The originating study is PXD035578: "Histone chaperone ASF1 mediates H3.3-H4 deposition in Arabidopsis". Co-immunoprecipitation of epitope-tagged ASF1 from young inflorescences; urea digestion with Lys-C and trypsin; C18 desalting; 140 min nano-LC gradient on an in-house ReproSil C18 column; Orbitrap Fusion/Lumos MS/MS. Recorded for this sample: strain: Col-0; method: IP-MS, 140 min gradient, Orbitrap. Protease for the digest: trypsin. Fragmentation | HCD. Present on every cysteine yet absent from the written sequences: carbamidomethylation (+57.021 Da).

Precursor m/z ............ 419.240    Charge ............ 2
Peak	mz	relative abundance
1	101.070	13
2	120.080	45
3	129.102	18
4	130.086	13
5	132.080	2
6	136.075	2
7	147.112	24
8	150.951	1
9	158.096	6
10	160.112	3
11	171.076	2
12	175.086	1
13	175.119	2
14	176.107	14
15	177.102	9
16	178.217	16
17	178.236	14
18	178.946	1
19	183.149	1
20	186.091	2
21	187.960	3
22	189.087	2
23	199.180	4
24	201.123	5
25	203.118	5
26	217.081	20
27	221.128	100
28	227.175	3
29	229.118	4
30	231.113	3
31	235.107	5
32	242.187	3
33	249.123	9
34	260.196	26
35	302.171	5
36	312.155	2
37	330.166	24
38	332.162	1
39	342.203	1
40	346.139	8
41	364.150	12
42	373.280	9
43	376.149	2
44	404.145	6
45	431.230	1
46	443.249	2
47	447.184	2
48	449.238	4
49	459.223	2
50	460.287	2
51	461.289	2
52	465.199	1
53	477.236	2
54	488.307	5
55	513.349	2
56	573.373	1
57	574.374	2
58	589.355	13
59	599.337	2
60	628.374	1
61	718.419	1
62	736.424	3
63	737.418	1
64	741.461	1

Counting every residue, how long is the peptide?
It contains 7 residues.

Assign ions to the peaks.
147.112 y1 +K, 260.196 y2 +L, 373.280 y3 +I, 488.307 y4 +D, 589.355 y5 +T, 736.424 y6 +F, 249.123 b2 +TF, 465.199 b4 +TD, 129.102 y1-H2O, 130.086 y1-NH3, 242.187 y2-H2O, 718.419 y6-H2O, 231.113 b2-H2O, 332.162 b3-H2O, 447.184 b4-H2O, 221.128 a2, 189.087 int TD-CO, 199.180 int IL-CO, 201.123 int DI-CO, 217.081 int TD, 227.175 int IL, 229.118 int DI, 312.155 int TDI-H2O, 330.166 int TDI, 342.203 int DIL, 346.139 int FTD-H2O, 364.150 int FTD, 443.249 int TDIL, 477.236 int FTDI, 120.080 imm F

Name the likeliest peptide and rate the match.
- TFTDILK | 0.99